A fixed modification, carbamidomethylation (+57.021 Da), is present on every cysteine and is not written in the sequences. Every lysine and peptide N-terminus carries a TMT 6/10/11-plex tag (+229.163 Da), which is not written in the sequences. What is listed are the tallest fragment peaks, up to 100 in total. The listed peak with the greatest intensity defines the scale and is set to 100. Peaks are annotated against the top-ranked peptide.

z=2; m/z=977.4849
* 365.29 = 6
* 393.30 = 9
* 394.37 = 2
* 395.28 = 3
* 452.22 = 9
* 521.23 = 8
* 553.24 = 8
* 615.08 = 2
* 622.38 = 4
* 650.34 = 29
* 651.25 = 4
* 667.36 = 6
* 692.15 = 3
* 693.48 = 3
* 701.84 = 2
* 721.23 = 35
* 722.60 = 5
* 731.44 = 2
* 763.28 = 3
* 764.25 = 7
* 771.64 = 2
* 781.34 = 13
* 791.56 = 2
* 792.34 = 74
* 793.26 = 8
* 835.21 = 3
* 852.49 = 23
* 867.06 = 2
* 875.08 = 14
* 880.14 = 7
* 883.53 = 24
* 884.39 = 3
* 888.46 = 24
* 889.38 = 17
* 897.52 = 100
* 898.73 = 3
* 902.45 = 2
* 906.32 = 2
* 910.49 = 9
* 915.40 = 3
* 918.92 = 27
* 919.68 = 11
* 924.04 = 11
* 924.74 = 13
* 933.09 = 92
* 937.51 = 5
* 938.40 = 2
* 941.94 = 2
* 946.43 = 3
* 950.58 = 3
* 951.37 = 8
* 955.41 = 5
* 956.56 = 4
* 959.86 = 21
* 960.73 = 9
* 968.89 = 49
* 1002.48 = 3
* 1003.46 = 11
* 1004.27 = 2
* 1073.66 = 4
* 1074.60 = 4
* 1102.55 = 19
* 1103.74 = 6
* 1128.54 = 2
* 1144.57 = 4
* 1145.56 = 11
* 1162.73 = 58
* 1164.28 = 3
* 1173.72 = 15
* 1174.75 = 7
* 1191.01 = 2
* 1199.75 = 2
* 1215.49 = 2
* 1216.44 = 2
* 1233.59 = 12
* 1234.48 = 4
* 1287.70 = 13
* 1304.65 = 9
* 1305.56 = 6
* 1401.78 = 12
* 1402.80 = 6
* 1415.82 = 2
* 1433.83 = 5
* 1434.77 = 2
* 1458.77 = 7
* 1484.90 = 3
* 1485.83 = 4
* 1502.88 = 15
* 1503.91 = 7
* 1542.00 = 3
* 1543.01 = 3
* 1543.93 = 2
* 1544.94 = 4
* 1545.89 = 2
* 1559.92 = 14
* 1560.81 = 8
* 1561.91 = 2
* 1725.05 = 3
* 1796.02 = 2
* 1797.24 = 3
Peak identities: 395.28: y4+, 452.22: y5+ +G, 553.24: y6+ +T, 667.36: y7+ +N, 781.34: y8+ +N, 852.49: y9+ +A, 951.37: y10+ +V, 1162.73: y12+ +PN, 1233.59: y13+ +A, 1304.65: y14+ +A, 1433.83: y15+ +E, 393.30: b1+ +Y, 521.23: b2+ +Q, 650.34: b3+ +E, 721.23: b4+ +A, 792.34: b5+ +A, 1003.46: b7+ +PN, 1102.55: b8+ +V, 1173.72: b9+ +A, 1287.70: b10+ +N, 1401.78: b11+ +N, 1502.88: b12+ +T, 1559.92: b13+ +G, 897.52: b15++ +PH, 933.09: b16++ +A, 763.28: y8-H2O+, 1144.57: y12-H2O+, 1485.83: b12-NH3+, 365.29: a1+, 622.38: a3+, 693.48: a4+, 1074.60: a8+, 1145.56: y12-NH3+ or a9+, 968.89: precursor-H2O++, 394.37: b1+ isotope, 651.25: b3+ isotope, 793.26: b5+ isotope, 1004.27: b7+ isotope, 1103.74: b8+ isotope, 1174.75: b9+ isotope, 1234.48: y13+ isotope, 1305.56: y14+ isotope, 1402.80: b11+ isotope, 1434.77: y15+ isotope, 1503.91: b12+ isotope, 1560.81: b13+ isotope
Putative IDs:
#1 YQEAAPNVANNTGPHAA - 0.99
Molecular formula: C81[13C]4H129N24[15N]O28
Theoretical neutral mass: 1952.9543 Da
Precursor error: +0.5 ppm
Explained intensity: 71%
Bonds covered: 14 of 16
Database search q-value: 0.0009
Protein match: Catenin delta-1 (CTNND1, O60716)
Observed mass: 1952.955 Da
Termini: one end was not made by the enzyme

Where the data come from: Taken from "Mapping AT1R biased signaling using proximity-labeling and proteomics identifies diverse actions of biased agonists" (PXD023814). This one is from Homo sapiens. The sample: material: cells (streptavidin-enriched proximity-labeled proteins); genotype: doxycycline-inducible AT1R-APEX overexpression; extract: biotin-streptavidin enrichment; method: TMT multiplexed labeling, Orbitrap. Digestion of the proteins employed trypsin. Ions fragmented via CID. MS2 resolution: low (0.5 m/z tolerance).